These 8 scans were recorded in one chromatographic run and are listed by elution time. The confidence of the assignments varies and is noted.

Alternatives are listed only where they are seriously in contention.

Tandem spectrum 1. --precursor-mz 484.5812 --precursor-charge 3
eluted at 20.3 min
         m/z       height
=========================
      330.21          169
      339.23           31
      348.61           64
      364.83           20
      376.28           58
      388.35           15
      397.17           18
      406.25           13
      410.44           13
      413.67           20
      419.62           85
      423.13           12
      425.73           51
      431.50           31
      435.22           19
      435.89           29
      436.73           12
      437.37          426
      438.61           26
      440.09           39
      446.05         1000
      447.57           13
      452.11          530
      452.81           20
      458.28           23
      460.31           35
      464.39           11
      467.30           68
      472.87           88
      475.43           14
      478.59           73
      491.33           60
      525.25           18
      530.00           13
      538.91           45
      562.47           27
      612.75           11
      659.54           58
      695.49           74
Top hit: (tmt)-HASTS(ph)PADK(tmt)
Match confidence: 95%
Bonds covered: 4 of 8; Source protein: E3 ubiquitin-protein ligase UBR4 (Ubr4, A2AN08); Measured neutral mass: 1450.722 Da
Explained peaks:
  446.05 b6 2+
  452.11 prec-H3PO4 3+
  330.21 y4 2+
  695.49 b5-H3PO4
  348.61 b5-H3PO4 2+
  491.33 y2
  659.54 y4
  376.28 y1
  538.91 b8 2+
  562.47 y3
  364.83 y5-H3PO4 2+

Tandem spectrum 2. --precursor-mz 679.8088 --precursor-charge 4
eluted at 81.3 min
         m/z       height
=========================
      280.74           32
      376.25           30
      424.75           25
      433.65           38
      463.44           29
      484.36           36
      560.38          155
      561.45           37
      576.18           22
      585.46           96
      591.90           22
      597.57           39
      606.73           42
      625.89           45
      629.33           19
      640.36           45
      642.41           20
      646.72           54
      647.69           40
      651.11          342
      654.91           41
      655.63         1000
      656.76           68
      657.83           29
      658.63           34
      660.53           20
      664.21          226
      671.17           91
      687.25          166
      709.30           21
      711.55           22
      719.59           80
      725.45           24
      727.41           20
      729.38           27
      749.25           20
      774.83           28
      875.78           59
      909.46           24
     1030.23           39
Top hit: (tmt)-LEAVSHTSDMHC(cam)GYGDS(ph)PSK(tmt)
Match confidence: 98%
Bonds covered: 10 of 19; Source protein: Adenylyl cyclase-associated protein 1 (Cap1, P40124); Measured neutral mass: 2715.206 Da
Explained peaks:
  655.63 prec-H3PO4 4+
  651.11 b10 2+
  664.21 b16 3+
  687.25 b17-H3PO4 3+
  560.38 y3
  585.46 b9 2+
  640.36 y9 2+
  1030.23 b17-H3PO4 2+
  561.45 y3 isotope
  280.74 y3 2+
  376.25 y1
  463.44 y2
  729.38 b5
  909.46 b14 2+
  727.41 y4
  642.41 b4
  629.33 y4-H3PO4

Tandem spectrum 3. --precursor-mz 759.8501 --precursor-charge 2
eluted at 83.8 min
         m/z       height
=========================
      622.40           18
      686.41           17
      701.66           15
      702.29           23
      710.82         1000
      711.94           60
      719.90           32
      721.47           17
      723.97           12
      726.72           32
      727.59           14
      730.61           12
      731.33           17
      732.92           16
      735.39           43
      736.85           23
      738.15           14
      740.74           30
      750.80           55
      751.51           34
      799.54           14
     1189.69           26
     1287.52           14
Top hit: (tmt)-HSYS(ph)LGFADGR
Match confidence: 45%
Other possibilities: (tmt)-HS(ph)YSLGFADGR (confidence 40%)
Too few site-determining ions to place the modification firmly.
Source protein: Protein bassoon (Bsn, O88737); Measured neutral mass: 1517.686 Da
Explained peaks under the best match:
  710.82 prec-H3PO4 2+
  750.80 prec-H2O 2+
  735.39 y7
  1189.69 b9-H3PO4
  686.41 b4-H3PO4
  1287.52 b9
  799.54 b5-H3PO4

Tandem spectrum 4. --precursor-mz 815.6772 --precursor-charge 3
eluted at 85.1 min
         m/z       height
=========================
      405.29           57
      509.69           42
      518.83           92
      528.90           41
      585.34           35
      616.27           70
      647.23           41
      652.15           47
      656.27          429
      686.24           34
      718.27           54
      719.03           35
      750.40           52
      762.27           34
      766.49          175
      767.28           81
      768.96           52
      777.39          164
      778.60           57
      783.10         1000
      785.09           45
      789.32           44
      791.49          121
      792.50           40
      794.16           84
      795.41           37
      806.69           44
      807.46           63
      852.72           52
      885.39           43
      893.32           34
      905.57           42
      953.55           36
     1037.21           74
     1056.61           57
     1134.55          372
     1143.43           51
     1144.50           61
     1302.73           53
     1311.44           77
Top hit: (tmt)-LAAGAES(ph)PQPASGNS(ph)PSEDDR
Match confidence: 85%
Bonds covered: 8 of 20; Source protein: Protein kinase C epsilon type (Prkce, P16054); Measured neutral mass: 2444.010 Da
Explained peaks:
  783.10 prec-H3PO4 3+
  656.27 y12 2+
  1134.55 b9
  518.83 b9-H3PO4 2+
  1311.44 y12
  616.27 b10 2+
  405.29 y3
  718.27 y6
  1302.73 b11
  768.96 y14 2+
  1143.43 y10
  652.15 b11 2+
  885.39 y7
  528.90 y9 2+

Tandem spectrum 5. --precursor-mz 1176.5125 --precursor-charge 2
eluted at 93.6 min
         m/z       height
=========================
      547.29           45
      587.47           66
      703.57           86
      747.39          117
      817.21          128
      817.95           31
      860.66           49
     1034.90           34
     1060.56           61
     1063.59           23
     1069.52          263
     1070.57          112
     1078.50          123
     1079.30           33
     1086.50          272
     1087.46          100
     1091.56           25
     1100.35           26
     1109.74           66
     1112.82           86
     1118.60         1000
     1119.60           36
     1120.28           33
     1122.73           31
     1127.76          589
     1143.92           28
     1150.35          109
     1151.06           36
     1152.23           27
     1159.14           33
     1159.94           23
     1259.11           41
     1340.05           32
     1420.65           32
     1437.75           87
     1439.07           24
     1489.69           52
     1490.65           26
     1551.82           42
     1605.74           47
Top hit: (tmt)-SETSS(ph)NPSS(ph)PEIC(cam)PNK(tmt)
Match confidence: 40%
Other possibilities: (tmt)-SETS(ph)SNPSS(ph)PEIC(cam)PNK(tmt) (confidence 25%); (tmt)-SETSS(ph)NPS(ph)SPEIC(cam)PNK(tmt) (confidence 10%); (tmt)-SETSSNPS(ph)S(ph)PEIC(cam)PNK(tmt) (confidence 5%)
Too few site-determining ions to place the modification firmly.
Measured neutral mass: 2351.010 Da
Explained peaks under the best match:
  1127.76 prec-H3PO4 2+
  1086.50 y7
  1069.52 y7-NH3
  817.21 b6-H3PO4
  747.39 y4
  1070.57 y7-NH3 isotope
  1087.46 y7 isotope
  1437.75 y10
  703.57 b5-H3PO4
  587.47 y3
  860.66 y5
  1605.74 b12
  547.29 b3
  1551.82 y11
  1420.65 y10-NH3

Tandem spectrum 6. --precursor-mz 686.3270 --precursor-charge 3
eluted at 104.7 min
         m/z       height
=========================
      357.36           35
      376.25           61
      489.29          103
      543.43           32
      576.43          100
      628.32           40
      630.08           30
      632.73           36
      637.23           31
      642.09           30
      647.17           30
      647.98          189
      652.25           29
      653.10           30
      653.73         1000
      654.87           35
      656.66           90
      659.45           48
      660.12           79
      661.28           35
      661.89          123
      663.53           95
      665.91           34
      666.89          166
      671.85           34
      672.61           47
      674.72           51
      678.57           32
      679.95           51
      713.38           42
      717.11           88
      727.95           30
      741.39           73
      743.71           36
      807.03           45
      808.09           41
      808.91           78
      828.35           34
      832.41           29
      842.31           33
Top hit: (tmt)-ESS(ph)DENLMEHSLK(tmt)
Match confidence: 50%
Other possibilities: (tmt)-ES(ph)SDENLMEHSLK(tmt) (confidence 50%)
Too few site-determining ions to place the modification firmly.
Source protein: Bone morphogenetic protein receptor type-2 (Bmpr2, O35607); Measured neutral mass: 2055.959 Da
Explained peaks under the best match:
  653.73 prec-H3PO4 3+
  489.29 y2
  576.43 y3
  656.66 y9-H2O 2+ or y9-NH3 2+
  741.39 b10 2+
  376.25 y1
  713.38 y4
  842.31 y5

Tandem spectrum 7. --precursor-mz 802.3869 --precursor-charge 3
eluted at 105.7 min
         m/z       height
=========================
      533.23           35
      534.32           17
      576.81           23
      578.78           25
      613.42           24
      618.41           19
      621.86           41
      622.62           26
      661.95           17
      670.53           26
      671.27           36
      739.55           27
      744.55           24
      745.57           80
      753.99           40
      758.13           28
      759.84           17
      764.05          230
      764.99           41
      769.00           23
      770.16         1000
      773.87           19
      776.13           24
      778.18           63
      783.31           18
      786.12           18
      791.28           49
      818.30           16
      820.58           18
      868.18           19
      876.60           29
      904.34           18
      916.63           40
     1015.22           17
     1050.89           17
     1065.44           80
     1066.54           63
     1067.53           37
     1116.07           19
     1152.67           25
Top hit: (tmt)-S(ph)FSLGDLSHSPQTAQHVER
Match confidence: 60%
Other possibilities: (tmt)-SFS(ph)LGDLSHSPQTAQHVER (confidence 35%)
Too few site-determining ions to place the modification firmly.
Source protein: Coiled-coil domain-containing protein 177 (Ccdc177, Q3UHB8); Measured neutral mass: 2404.139 Da
Explained peaks under the best match:
  770.16 prec-H3PO4 3+
  1065.44 y9
  745.57 y13 2+
  1066.54 y9 isotope
  916.63 b6
  739.55 y6
  1152.67 y10
  578.78 b9-H3PO4 2+
  744.55 b4
  613.42 b3-H2O

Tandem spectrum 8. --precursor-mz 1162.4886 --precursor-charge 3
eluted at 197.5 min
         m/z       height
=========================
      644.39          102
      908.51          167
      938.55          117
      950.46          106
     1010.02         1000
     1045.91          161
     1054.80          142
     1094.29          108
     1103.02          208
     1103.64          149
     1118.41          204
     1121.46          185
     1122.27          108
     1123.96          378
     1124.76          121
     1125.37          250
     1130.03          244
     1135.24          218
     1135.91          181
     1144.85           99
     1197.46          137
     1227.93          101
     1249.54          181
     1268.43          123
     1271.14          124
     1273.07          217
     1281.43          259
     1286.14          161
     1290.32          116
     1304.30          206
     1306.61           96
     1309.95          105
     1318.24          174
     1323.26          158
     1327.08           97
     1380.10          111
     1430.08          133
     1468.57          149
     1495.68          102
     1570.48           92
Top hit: (ac)-ASES(ph)DTEEFYDAPEDVHLGTGYPVGS(ph)PGK(tmt)
Match confidence: 25%
Other possibilities: (ac)-AS(ph)ESDTEEFYDAPEDVHLGTGYPVGS(ph)PGK(tmt) (confidence 25%); (ac)-ASESDT(ph)EEFYDAPEDVHLGTGYPVGS(ph)PGK(tmt) (confidence 10%)
Too few site-determining ions to place the modification firmly.
Measured neutral mass: 3484.444 Da
Explained peaks under the best match:
  1010.02 y17 2+
  1281.43 b10
  1130.03 prec-H3PO4 3+
  1103.02 y19 2+
  1118.41 b9
  1045.91 y18 2+
  1268.43 b22 2+ or b23-H3PO4 2+
  950.46 y7

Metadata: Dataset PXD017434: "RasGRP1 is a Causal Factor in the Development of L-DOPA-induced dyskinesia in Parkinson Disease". The sample was obtained from Mus musculus. The study asks how striatal RasGRP1 contributes to L-DOPA-induced dyskinesia in a 6-hydroxydopamine lesioned mouse model of Parkinson disease. Striatum from wild type and RasGRP1 knockout mice treated with L-DOPA was analysed by TMT-labelled phosphoproteomics, with both genotypes multiplexed in each plex. Sample details: material: striatum; treatment: L-DOPA; extract: phosphopeptide enrichment (Fe-NTA). For digestion, trypsin was used. Precursors were fragmented using CID; instrument: Orbitrap Fusion. Fragment m/z values are accurate only to about 0.5.